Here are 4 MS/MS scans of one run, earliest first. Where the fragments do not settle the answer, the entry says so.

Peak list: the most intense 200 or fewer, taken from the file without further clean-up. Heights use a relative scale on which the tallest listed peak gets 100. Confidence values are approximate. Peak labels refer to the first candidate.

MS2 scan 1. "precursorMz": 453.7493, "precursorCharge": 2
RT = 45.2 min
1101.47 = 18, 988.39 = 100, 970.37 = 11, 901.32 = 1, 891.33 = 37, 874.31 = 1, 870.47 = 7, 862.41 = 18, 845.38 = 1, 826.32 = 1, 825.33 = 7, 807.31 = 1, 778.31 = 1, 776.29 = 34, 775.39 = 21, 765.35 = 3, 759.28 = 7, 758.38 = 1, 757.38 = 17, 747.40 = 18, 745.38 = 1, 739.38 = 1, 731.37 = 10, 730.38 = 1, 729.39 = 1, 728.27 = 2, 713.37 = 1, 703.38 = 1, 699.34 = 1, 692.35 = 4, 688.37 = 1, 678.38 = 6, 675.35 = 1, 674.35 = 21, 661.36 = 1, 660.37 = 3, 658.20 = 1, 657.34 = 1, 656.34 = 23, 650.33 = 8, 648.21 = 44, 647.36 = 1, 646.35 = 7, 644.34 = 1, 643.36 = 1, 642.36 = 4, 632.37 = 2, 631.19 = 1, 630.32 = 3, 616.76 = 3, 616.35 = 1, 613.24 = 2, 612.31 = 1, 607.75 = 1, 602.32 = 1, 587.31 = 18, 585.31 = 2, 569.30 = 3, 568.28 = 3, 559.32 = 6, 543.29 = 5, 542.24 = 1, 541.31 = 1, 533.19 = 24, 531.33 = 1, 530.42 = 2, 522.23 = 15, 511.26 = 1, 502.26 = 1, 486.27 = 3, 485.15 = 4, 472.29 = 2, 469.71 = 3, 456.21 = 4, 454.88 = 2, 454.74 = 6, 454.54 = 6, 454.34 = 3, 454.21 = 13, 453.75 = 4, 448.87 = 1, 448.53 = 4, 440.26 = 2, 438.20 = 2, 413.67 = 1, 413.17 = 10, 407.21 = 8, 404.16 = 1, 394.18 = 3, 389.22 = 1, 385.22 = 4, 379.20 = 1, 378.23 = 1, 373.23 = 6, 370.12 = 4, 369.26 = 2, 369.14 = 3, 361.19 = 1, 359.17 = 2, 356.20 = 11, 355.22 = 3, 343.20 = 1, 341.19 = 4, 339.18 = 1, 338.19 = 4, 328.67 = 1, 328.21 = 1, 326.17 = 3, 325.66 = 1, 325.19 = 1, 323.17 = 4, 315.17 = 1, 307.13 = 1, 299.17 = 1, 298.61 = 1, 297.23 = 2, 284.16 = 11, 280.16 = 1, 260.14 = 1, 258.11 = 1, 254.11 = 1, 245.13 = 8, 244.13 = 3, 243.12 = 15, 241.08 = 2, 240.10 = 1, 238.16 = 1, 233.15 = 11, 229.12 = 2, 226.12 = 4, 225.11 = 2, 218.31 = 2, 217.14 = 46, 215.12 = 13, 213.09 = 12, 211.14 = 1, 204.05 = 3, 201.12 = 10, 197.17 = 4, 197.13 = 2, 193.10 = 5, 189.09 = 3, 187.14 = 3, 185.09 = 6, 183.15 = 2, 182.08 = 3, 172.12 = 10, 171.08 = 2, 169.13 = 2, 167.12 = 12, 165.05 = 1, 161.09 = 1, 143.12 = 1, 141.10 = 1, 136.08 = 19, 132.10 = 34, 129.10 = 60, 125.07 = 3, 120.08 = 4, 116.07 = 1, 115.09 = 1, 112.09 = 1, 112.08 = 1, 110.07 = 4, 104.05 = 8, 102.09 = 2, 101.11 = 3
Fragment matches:
132.10: y1 +L
233.15: y2 +T
678.38: y6
229.12: b2 +DL
385.22: b3 +R
486.27: b4 +T
587.31: b5 +T
674.35: b6 +S
775.39: b7 +T
660.37: y6-H2O
661.36: y6-NH3
569.30: b5-H2O
656.34: b6-H2O
328.67: b6-H2O++
757.38: b7-H2O
379.20: b7-H2O++
201.12: a2
559.32: a5
646.35: a6
747.40: a7
453.75: precursor++
112.09: immonium R-NH3
647.36: a6 isotope
657.34: b6-H2O isotope
675.35: b6 isotope
758.38: b7-H2O isotope
ID: DLRTTSTL - 95%
PTMs: none
Calculated monoisotopic mass: 905.4818 Da
Intensity explained: 21%
Measured neutral mass: 905.484 Da
Residues whose order the peaks leave open: D1-L2

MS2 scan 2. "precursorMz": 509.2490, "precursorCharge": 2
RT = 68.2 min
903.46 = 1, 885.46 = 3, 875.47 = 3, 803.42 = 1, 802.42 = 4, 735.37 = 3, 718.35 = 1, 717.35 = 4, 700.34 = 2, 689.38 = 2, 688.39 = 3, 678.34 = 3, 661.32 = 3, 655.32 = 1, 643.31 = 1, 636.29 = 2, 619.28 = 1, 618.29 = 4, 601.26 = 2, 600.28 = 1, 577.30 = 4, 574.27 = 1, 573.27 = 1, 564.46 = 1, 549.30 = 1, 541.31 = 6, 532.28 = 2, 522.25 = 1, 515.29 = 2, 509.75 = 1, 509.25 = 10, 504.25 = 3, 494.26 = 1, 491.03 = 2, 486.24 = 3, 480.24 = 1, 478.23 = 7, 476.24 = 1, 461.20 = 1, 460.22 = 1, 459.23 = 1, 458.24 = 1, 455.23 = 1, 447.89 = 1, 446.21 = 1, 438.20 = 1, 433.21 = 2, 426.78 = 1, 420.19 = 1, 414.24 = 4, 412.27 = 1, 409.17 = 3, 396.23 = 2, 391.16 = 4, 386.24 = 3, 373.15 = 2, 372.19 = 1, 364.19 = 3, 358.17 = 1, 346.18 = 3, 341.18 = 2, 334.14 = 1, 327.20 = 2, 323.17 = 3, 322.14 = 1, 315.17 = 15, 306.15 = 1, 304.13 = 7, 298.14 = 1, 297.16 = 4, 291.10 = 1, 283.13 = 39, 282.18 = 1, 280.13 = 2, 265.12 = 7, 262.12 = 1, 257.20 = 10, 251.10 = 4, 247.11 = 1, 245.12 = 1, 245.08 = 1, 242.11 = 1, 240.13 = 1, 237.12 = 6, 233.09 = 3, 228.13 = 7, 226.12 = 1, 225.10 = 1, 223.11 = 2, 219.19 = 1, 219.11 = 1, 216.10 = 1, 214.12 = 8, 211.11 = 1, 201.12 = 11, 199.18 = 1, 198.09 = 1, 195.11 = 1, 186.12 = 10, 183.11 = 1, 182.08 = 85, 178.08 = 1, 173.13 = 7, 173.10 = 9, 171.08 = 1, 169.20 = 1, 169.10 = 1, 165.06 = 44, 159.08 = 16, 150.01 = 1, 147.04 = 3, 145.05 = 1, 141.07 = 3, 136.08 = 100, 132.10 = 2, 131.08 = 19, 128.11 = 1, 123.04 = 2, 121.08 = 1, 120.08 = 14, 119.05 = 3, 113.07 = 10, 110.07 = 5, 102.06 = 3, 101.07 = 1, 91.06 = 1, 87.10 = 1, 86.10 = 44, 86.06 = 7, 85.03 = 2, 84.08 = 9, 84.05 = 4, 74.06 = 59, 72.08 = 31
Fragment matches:
182.08: y1 +Y
283.13: y2 +T
159.08: b2 +GT
322.14: b3 +Y
409.17: b4 +S
522.25: b5 +L
636.29: b6 +N
735.37: b7 +V
265.12: y2-H2O
364.19: y3-H2O
478.23: y4-H2O
678.34: y6-H2O
141.07: b2-H2O
304.13: b3-H2O
391.16: b4-H2O
504.25: b5-H2O
618.29: b6-H2O
619.28: b6-NH3
717.35: b7-H2O
131.08: a2
494.26: a5
173.13: int SL-CO
183.11: int SL-H2O
186.12: int NV-CO
201.12: int SL
214.12: int NV
223.11: int YS-CO
228.13: int LN
233.09: int YS-H2O
251.10: int YS
297.16: int SLN-H2O
315.17: int SLN
327.20: int LNV
414.24: int SLNV
72.08: immonium V
74.06: immonium T
86.10: immonium L/I
136.08: immonium Y
87.10: immonium L/I isotope
ID: GTYSLNVTY - 95%
PTMs: none
Calculated monoisotopic mass: 1016.4815 Da
Intensity explained: 68%
Measured neutral mass: 1016.483 Da
Residues whose order the peaks leave open: G1-T2

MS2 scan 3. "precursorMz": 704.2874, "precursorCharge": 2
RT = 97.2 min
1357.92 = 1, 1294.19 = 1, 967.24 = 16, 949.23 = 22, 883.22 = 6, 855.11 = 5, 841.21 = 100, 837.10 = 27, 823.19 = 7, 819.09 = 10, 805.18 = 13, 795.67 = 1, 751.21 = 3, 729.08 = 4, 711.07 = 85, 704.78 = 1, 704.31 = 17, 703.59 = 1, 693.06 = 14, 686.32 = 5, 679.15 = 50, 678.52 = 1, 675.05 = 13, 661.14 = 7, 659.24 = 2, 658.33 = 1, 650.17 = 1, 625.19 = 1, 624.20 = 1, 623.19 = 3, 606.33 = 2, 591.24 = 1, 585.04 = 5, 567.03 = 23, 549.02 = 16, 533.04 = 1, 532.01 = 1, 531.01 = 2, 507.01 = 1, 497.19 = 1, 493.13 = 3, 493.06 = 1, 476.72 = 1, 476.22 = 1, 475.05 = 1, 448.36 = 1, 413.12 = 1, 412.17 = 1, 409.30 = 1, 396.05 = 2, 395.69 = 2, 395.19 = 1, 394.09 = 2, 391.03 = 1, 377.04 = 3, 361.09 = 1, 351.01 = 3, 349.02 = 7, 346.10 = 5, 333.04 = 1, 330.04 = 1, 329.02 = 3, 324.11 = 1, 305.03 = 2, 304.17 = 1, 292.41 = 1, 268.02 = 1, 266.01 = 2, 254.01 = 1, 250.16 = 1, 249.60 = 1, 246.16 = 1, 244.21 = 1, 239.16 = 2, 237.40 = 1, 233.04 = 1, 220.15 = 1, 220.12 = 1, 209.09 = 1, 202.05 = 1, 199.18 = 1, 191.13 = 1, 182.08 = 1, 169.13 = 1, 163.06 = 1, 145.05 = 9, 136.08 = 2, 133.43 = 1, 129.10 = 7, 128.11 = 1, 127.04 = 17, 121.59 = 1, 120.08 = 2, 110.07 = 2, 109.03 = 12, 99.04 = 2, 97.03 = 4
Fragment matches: none
ID: unidentified
Measured neutral mass: 1406.560 Da

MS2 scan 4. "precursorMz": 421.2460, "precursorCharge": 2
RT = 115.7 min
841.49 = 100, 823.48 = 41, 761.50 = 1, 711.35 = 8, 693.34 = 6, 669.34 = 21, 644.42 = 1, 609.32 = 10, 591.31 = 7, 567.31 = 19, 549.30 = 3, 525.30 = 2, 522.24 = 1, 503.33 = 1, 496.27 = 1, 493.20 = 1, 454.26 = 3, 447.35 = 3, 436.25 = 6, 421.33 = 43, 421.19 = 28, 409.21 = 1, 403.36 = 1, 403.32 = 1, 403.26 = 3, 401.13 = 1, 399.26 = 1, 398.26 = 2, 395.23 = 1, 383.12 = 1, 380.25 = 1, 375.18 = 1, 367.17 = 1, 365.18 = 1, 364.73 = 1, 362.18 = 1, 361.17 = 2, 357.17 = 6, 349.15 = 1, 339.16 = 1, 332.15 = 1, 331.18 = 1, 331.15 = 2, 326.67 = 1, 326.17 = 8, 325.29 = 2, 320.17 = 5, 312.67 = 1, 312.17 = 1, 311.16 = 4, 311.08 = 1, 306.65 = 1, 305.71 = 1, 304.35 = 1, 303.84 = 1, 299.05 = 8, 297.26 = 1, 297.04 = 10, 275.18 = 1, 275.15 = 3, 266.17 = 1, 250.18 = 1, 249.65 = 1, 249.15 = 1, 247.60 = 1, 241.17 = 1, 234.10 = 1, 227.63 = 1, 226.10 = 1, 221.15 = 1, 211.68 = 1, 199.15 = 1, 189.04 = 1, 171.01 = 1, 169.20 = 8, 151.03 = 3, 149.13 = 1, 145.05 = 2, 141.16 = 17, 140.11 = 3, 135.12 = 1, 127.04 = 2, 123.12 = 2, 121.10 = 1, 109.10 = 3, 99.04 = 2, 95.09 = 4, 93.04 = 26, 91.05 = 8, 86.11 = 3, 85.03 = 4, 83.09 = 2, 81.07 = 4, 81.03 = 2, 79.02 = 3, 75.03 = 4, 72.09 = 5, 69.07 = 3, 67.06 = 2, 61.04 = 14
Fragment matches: none
ID: none found
Measured neutral mass: 840.477 Da

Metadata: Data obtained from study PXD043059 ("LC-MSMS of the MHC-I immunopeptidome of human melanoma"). The specimen is from Homo sapiens. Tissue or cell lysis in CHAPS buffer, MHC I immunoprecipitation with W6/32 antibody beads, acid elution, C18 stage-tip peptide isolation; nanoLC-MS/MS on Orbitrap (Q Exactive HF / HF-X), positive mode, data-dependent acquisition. The experiment did not involve protease digestion of the sample.